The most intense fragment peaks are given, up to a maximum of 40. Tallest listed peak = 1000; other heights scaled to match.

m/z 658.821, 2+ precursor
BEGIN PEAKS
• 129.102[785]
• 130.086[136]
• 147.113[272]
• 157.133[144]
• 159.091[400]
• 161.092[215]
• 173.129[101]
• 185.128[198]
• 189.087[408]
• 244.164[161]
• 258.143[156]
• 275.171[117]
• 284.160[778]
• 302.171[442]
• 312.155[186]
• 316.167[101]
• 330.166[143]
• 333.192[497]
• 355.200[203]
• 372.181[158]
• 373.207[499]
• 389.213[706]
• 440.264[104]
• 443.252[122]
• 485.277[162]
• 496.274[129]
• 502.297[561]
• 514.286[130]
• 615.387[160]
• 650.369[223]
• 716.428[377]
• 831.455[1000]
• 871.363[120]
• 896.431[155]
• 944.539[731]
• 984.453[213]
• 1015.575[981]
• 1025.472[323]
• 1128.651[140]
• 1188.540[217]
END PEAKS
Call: KYEMDFGIWK
Confidence: 99%
Molecular formula: C63H89N13O16S; Calculated mass: 1315.6271 Da; Intensity explained: 27%; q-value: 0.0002; Order not fixed by the main ion series: M4-D5, F6-G7
Marked peaks:
BEGIN PEAKS
• 129.102[785] = y(1)-H2O
• 130.086[136] = y(1)-NH3
• 147.113[272] = y(1)
• 157.133[144] = unknown
• 159.091[400] = imm W
• 161.092[215] = unknown
• 173.129[101] = unknown
• 185.128[198] = unknown
• 189.087[408] = unknown
• 244.164[161] = unknown
• 258.143[156] = unknown
• 275.171[117] = unknown
• 284.160[778] = unknown
• 302.171[442] = unknown
• 312.155[186] = unknown
• 316.167[101] = y(2)-NH3
• 330.166[143] = unknown
• 333.192[497] = y(2)
• 355.200[203] = unknown
• 372.181[158] = unknown
• 373.207[499] = unknown
• 389.213[706] = unknown
• 440.264[104] = unknown
• 443.252[122] = unknown
• 485.277[162] = unknown
• 496.274[129] = unknown
• 502.297[561] = unknown
• 514.286[130] = unknown
• 615.387[160] = unknown
• 650.369[223] = y(5)
• 716.428[377] = unknown
• 831.455[1000] = unknown
• 871.363[120] = b(7)
• 896.431[155] = y(7)
• 944.539[731] = unknown
• 984.453[213] = b(8)
• 1015.575[981] = unknown
• 1025.472[323] = y(8)
• 1128.651[140] = unknown
• 1188.540[217] = y(9)
END PEAKS

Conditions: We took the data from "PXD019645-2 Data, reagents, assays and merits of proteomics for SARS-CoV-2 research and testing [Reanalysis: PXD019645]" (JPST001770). The sample was digested using trypsin. For these measurements the instrument was Orbitrap Fusion Lumos.